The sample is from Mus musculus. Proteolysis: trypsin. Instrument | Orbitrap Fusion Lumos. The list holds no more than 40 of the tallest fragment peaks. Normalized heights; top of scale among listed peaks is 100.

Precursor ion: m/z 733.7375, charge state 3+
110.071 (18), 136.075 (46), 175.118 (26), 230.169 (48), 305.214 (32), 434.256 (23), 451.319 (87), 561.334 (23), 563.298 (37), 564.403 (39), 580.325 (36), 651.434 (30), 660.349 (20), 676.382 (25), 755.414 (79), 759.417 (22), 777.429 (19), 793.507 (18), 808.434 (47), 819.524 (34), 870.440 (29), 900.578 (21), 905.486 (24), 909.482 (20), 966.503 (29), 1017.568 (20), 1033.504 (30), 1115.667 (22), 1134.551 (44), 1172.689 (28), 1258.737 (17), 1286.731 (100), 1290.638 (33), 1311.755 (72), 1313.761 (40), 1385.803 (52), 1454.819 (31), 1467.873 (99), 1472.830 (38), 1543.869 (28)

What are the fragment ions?
y1 +K(+304.21) at 451.319 | y2 +L at 564.403 | y3 +S at 651.434 | y5 +PA at 819.524 | b3 +(+304.21)-STS at 580.325 | b5 +ID at 808.434 | b6 +T at 909.482 | b7 +G at 966.503 | cleaved tag at 305.214

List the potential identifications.
(+304.21)-STSIDTGPTESPASLK(+304.21) - 99%

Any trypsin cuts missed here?
No.

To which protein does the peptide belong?
Intersectin-1 (Itsn1, Q9Z0R4), residues 969 to 984.

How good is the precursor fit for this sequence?
Taking 733.7382 as the calculated m/z, the error equals -0.9 ppm.

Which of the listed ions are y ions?
y1, y2, y3 and y5.